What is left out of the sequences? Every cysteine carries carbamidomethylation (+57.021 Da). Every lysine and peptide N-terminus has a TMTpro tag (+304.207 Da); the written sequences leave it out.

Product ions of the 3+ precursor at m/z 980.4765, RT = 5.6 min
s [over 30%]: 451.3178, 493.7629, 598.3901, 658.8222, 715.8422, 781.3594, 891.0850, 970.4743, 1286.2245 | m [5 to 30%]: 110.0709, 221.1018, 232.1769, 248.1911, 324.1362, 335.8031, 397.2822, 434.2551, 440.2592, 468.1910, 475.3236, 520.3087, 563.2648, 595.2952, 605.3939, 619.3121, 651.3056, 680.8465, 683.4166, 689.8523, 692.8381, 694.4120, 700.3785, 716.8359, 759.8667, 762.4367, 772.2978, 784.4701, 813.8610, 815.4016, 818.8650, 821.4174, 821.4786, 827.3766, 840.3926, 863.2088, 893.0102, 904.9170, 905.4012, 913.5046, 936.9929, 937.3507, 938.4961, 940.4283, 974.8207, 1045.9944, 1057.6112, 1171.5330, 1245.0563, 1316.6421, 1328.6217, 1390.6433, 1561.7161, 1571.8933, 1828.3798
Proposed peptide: SQLESHSDQNMHQAEEWFK (0.99)
Formula: C115[13C]14H193N31[15N]4O41S
Error: -3.0 ppm
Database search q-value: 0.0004
Protein: Neurofilament medium polypeptide (NEFM, P07197)
Observed mass: 2938.408 Da
Order not fixed by the main ion series: S1-Q2, L3-E4, S7-Q9, H12-E15
Peak identities:
* 451.3178 = y1
* 598.3901 = y2
* 784.4701 = y3
* 913.5046 = y4
* 689.8523 = y8^2+
* 1045.9944 = y14^2+
* 520.3087 = b2
* 762.4367 = b4
* 493.7629 = b6^2+
* 1316.6421 = b9
* 658.8222 = b9^2+
* 715.8422 = b10^2+
* 1561.7161 = b11
* 781.3594 = b11^2+
* 1171.5330 = b17^2+
* 1245.0563 = b18^2+
* 680.8465 = y8-18^2+
* 904.9170 = b13-18^2+
* 905.4012 = b13-17^2+
* 940.4283 = b14-18^2+
* 605.3939 = a3
* 974.8207 = p-17^3+
* 110.0709 = imm(H)

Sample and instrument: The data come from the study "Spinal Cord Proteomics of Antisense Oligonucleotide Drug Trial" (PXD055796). The sample under study is from Homo sapiens. Recorded for this sample: run type: fraction series; material: spinal cord tissue; extract: high-pH reversed-phase peptide fraction; fraction: 62. Digest: trypsin. The spectra come from Orbitrap Astral, and fragmentation was by HCD.